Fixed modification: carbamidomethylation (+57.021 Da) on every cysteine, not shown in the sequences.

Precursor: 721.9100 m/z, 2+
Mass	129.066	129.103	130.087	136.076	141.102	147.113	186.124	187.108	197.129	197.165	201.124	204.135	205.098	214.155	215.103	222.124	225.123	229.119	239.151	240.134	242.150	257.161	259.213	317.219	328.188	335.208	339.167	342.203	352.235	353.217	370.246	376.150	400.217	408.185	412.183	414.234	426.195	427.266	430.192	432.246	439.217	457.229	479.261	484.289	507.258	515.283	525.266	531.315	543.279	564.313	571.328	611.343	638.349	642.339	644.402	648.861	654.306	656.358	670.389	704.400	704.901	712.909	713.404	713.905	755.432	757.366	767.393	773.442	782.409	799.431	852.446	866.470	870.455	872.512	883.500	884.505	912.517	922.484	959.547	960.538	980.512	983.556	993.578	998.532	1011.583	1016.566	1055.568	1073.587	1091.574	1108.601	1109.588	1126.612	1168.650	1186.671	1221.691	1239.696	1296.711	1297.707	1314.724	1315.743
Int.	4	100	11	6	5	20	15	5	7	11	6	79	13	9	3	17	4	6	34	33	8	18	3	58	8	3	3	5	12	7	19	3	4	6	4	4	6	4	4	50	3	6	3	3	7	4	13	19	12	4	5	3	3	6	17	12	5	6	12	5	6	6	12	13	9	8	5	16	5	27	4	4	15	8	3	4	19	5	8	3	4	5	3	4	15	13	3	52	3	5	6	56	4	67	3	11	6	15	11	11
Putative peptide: KQLGGSVELVDIGK
Confidence in the match: probable
Other possibilities: none
Modifications: none
Elemental formula: C63H111N17O21
Precursor error: -6.0 ppm
Explained intensity: 79%
Source protein: Cytosolic non-specific dipeptidase (CNDP2, Q96KP4)
Organism: Homo sapiens
Observed mass: 1441.805 Da
Identified fragments: 129.103 -> y1-H2O, 130.087 -> y1-NH3, 147.113 -> y1, 186.124 -> y2-H2O, 187.108 -> y2-NH3, 201.124 -> VE-CO internal, 204.135 -> y2, 214.155 -> QL-CO internal, 215.103 -> VD internal, 229.119 -> VE internal, 239.151 -> b2-H2O, 240.134 -> b2-NH3, 242.150 -> QL internal, 257.161 -> b2, 317.219 -> y3, 328.188 -> LVD internal, 342.203 -> VEL internal, 352.235 -> b3-H2O, 353.217 -> b3-NH3, 370.246 -> b3, 400.217 -> b8^2, 414.234 -> y4-H2O, 427.266 -> b4, 432.246 -> y4, 457.229 -> ELVD internal, 484.289 -> b5, 531.315 -> y5, 611.343 -> b12-H2O^2, 644.402 -> y6, 648.861 -> b13^2, 670.389 -> b7, 712.909 -> precursor-H2O^2, 713.404 -> precursor-NH3^2, 713.905 -> precursor-NH3^2 isotope, 755.432 -> y7-H2O, 773.442 -> y7, 782.409 -> b8-NH3, 799.431 -> b8, 872.512 -> y8, 912.517 -> b9, 959.547 -> y9, 993.578 -> b10-H2O, 1011.583 -> b10, 1016.566 -> y10, 1055.568 -> y11-H2O, 1073.587 -> y11, 1108.601 -> b11-H2O, 1109.588 -> b11-NH3, 1126.612 -> b11, 1168.650 -> y12-H2O, 1186.671 -> y12, 1221.691 -> b12-H2O, 1239.696 -> b12, 1296.711 -> b13, 1297.707 -> y13-NH3, 1314.724 -> y13

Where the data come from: Sample from Homo sapiens. Dissociation method: HCD.